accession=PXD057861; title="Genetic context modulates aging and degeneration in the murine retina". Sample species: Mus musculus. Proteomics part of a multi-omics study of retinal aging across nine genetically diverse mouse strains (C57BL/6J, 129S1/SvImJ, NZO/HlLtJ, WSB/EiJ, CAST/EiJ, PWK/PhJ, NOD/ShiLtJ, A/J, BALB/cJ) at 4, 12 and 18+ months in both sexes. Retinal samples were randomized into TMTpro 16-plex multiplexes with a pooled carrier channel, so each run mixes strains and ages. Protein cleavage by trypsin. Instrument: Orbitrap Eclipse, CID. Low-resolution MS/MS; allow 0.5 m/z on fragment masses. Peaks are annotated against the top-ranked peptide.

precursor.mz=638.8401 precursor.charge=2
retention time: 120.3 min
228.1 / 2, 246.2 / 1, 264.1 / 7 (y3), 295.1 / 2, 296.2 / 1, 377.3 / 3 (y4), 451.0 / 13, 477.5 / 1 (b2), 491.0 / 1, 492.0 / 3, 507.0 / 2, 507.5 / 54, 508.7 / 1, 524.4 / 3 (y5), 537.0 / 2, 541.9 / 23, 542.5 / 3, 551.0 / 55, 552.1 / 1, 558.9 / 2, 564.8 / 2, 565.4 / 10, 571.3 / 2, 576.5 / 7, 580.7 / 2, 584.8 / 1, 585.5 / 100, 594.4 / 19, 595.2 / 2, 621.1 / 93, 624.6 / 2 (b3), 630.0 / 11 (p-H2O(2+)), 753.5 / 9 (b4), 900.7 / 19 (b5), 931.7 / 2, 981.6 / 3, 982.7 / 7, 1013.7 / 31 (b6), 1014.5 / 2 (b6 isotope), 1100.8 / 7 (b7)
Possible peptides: {"[TMTpro]-TAFEFLSSA": "90%"}
PTMs: a TMTpro tag on the N-terminus
Theoretical neutral mass: 1275.6672 Da
Mass error: -1.2 ppm
Backbone bonds with an ion: 6 of 8
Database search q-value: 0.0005
Taxon: Mus musculus
Observed mass: 1275.666 Da